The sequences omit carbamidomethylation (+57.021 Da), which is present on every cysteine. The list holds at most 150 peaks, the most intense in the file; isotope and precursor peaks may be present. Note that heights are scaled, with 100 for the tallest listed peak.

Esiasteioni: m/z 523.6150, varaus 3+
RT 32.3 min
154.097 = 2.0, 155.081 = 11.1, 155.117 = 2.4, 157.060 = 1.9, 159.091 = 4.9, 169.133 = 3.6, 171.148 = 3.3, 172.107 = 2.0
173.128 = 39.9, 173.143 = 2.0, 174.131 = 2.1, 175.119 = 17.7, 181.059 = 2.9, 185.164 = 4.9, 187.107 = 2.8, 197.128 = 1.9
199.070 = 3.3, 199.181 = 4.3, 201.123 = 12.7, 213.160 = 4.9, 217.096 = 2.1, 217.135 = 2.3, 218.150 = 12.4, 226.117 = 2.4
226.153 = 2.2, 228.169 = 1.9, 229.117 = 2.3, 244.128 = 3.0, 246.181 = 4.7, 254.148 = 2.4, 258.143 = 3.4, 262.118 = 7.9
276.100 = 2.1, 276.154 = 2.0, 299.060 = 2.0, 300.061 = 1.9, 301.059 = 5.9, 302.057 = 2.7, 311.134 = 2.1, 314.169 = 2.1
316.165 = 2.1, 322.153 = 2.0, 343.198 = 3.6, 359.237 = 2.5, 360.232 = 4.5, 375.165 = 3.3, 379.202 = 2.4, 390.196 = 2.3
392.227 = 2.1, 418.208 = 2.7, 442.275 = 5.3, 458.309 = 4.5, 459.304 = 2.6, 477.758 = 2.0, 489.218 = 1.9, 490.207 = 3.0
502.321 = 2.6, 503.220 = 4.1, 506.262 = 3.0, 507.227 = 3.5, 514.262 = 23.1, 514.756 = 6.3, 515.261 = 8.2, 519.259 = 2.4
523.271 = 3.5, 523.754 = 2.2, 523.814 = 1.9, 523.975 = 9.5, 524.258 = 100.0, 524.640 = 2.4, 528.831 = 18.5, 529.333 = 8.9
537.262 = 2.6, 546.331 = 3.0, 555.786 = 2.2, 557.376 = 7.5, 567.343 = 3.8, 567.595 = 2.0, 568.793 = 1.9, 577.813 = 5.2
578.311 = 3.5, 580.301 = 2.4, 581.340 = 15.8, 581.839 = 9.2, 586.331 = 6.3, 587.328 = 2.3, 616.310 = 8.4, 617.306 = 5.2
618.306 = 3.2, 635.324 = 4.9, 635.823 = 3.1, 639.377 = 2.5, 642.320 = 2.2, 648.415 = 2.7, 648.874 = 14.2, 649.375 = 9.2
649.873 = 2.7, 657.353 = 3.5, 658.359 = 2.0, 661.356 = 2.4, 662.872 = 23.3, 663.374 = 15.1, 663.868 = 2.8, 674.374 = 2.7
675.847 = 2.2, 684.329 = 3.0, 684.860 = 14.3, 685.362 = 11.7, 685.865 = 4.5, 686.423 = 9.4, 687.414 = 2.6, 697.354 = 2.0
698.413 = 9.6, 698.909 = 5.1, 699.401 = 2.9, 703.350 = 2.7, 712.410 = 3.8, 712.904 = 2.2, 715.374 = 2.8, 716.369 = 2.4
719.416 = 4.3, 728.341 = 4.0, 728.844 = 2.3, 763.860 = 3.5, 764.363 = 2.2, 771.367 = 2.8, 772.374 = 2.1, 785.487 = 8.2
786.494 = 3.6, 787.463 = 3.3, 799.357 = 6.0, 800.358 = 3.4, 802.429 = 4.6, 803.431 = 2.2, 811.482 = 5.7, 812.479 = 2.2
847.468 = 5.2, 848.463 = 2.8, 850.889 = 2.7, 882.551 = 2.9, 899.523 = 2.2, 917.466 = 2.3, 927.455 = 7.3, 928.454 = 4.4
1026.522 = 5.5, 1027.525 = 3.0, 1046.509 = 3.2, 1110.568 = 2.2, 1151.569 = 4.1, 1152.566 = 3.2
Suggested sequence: TVVDKVKDFFGDAK [very strong, 99%]
Chemical formula: C72H113N17O22
Monoisotopic mass: 1567.8246 Da
Precursor mass error: -0.9 ppm
Intensity explained: 20%
Bonds covered: 10 of 13
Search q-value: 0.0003
Annotated peaks: a2 = 173.128; a2 M+1 = 174.131; b2 = 201.123; y2 = 218.150; internal VVD = 314.169; internal VDK = 343.198; y4 = 390.196; y5-H2O = 519.259; y5 = 537.262; y10 2+ = 577.813; y10 2+ M+1 = 578.311; y11 2+ = 635.324; y11 2+ M+1 = 635.823; y12-H2O 2+ = 675.847; y6 = 684.329; y12 2+ = 684.860; y12 2+ M+1 = 685.362; y12 2+ M+2 = 685.865; b13-NH3 2+ = 703.350; y7 = 799.357; y7 M+1 = 800.358; y8 = 927.455; y8 M+1 = 928.454; y9 = 1026.522; y9 M+1 = 1027.525

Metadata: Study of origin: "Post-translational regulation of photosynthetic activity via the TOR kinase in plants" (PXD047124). Sample species: Nicotiana benthamiana. Agroinfiltrated leaves; biotin-labelled proteins enriched on streptavidin beads, or GFP-fusions immunoprecipitated with anti-GFP nanobody beads; on-bead or S-trap trypsin digestion; C18 nanoLC, Q Exactive Plus positive mode, top-10 DDA. Protease: trypsin. How were the ions fragmented? By HCD.